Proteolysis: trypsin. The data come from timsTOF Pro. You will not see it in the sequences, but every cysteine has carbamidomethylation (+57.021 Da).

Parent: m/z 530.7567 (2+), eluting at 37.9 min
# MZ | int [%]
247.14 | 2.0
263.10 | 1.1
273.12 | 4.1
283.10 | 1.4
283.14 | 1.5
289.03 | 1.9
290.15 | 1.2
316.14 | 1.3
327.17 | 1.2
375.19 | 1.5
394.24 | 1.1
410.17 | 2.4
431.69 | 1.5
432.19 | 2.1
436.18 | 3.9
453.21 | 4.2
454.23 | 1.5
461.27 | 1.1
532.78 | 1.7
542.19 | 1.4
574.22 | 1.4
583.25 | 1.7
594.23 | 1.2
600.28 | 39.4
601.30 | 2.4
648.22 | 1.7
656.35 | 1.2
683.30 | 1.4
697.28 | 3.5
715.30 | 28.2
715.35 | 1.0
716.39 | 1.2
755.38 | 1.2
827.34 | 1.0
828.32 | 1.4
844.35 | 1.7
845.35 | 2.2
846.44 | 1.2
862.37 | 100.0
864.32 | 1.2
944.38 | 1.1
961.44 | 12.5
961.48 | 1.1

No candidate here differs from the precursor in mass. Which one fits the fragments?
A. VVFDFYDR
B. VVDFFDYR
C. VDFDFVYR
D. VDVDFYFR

Candidate A, VVFDFYDR.

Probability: 0.99
Identified fragments:
| m/z | ion |
|---|---|
| 290.15 | y2 |
| 453.21 | y3 |
| 600.28 | y4 |
| 715.30 | y5 |
| 862.37 | y6 |
| 431.69 | y6++ |
| 961.44 | y7 |
| 273.12 | y2-NH3 |
| 436.18 | y3-NH3 |
| 583.25 | y4-NH3 |
| 844.35 | y6-H2O |
| 845.35 | y6-NH3 |
| 410.17 | internal FDF |